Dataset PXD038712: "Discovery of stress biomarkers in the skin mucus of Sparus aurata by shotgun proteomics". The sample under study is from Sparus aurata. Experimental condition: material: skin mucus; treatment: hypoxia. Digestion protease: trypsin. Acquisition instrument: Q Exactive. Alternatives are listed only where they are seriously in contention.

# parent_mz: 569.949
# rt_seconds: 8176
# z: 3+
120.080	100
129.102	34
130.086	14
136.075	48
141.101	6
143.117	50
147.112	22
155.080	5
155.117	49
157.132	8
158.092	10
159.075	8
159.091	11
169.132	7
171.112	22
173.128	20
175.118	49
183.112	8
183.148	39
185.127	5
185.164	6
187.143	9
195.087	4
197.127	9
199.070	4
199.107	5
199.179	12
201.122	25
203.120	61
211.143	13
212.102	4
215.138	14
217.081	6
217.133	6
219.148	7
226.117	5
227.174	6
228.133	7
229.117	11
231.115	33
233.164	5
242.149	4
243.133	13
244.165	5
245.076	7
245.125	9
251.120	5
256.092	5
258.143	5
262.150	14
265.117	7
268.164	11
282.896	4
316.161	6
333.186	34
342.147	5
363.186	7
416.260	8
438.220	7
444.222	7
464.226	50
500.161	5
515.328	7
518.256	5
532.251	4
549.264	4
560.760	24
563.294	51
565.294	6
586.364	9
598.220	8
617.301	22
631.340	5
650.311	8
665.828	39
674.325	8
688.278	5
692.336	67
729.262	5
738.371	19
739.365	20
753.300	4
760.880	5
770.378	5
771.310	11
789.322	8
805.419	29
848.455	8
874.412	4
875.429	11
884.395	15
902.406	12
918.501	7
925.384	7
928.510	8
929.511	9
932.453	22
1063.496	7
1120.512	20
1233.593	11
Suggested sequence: VMFPLGMGHASEYIR [very strong]
Mods: none | Formula: C77H118N20O20S2 | Monoisotopic mass: 1706.8273 Da | Share of listed intensity explained: 35% | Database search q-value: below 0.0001 | Residues whose order the peaks leave open: V1-M2, A10-I14
Fragment matches: 175.12 y1, 738.37 y6, 875.43 y7, 438.22 y7++, 932.45 y8, 1063.50 y9, 532.25 y9++, 1120.51 y10, 560.76 y10++, 1233.59 y11, 617.30 y11++, 665.83 y12++, 444.22 y12+++, 739.37 y13++, 231.12 b2, 158.09 y1-NH3, 650.31 y5-NH3, 203.12 a2, 268.16 int PLG, 120.08 immonium F, 136.08 immonium Y
Likely interfering peptide: GLGTDEDTLIEVMASR [z=3] - 171.11 b2, 228.13 b3, 262.15 y2, 333.19 y3, 464.23 y4, 563.29 y5, 688.28 b7, 692.34 y6, 789.32 b8, 805.42 y7, 902.41 b9, 918.50 y8